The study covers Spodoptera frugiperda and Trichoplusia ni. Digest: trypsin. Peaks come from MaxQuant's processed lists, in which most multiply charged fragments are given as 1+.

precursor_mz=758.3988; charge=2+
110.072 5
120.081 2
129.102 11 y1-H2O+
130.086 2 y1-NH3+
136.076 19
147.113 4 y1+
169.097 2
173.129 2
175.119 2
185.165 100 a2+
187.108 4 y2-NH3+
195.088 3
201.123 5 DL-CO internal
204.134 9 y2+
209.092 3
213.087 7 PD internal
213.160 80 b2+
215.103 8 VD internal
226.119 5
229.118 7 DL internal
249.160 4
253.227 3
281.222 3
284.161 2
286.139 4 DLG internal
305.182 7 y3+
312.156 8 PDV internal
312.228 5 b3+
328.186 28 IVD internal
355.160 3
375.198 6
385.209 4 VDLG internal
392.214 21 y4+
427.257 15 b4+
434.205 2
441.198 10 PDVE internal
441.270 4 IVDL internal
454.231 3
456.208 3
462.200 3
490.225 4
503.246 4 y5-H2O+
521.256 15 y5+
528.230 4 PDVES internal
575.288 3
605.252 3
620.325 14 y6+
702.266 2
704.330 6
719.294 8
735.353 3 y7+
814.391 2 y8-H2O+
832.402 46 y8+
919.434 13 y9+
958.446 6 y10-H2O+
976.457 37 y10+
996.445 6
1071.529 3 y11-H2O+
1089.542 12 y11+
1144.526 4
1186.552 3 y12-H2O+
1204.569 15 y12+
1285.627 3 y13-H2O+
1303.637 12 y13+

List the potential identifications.
VIVDLGSPDVESTGK (confidence 99%)

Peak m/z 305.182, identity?
m/z 305.182 is identified as y3+, representing the last 3 residues (TGK), charge 1+.